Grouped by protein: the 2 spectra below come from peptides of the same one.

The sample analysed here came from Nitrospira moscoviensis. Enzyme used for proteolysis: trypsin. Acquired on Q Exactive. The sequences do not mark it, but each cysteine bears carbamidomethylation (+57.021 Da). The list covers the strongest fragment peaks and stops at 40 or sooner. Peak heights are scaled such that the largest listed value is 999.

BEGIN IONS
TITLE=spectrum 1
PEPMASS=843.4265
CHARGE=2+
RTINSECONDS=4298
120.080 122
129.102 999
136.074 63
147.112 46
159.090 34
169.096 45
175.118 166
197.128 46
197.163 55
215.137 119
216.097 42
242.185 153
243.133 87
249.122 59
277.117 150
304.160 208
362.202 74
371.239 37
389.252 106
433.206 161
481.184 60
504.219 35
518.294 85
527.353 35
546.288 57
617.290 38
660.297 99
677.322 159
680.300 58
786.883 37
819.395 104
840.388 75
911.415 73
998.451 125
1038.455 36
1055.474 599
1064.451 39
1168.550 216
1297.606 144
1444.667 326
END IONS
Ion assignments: 175.12 y1 +R, 304.16 y2 +E, 433.21 y3 +E, 677.32 y5 +PF, 840.39 y6 +Y, 911.42 y7 +A, 998.45 y8 +S, 1055.47 y9 +G, 1168.55 y10 +I, 1297.61 y11 +E, 1444.67 y12 +F, 786.88 y13^2+ +K, 242.19 b2 +IK, 389.25 b3 +F, 518.29 b4 +E, 660.30 y5-NH3, 1038.46 y9-NH3, 371.24 b3-H2O, 215.14 EI-CO internal, 216.10 GSA internal, 243.13 EI internal, 249.12 FE-CO internal, 277.12 FE internal, 120.08 F immonium, 136.07 Y immonium
Proposed sequence: IKFEIGSAYPFEER
Probability correct: 0.99

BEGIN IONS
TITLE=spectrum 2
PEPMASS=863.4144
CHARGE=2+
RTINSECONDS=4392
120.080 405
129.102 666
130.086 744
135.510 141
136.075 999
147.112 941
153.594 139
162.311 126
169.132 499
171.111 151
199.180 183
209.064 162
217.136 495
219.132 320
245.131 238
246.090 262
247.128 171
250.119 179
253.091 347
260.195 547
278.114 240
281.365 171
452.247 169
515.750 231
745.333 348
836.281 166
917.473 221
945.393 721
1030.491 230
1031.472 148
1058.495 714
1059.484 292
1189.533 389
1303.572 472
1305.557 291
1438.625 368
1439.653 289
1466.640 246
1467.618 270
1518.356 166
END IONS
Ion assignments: 147.11 y1 +K, 260.20 y2 +I, 171.11 b2 +VA, 745.33 b7, 945.39 b9 +EA, 1058.50 b10 +I, 1189.53 b11 +M, 1303.57 b12 +N, 1466.64 b13 +Y, 129.10 y1-H2O, 130.09 y1-NH3, 1030.49 a10, 217.14 IM-CO internal, 245.13 IM internal, 246.09 MN internal, 250.12 NY-CO internal, 278.11 NY internal, 136.08 Y immonium
Proposed sequence: VAGDRMDEAIMNYIK
Probability correct: 0.99

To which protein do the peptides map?
Cell shape-determining protein MreB (mreB, A0A0K2G8L5).

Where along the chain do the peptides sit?
VAGDRMDEAIMNYIK (186-200), IKFEIGSAYPFEER (215-228).

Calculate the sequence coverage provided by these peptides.
8% (29 of 349 residues).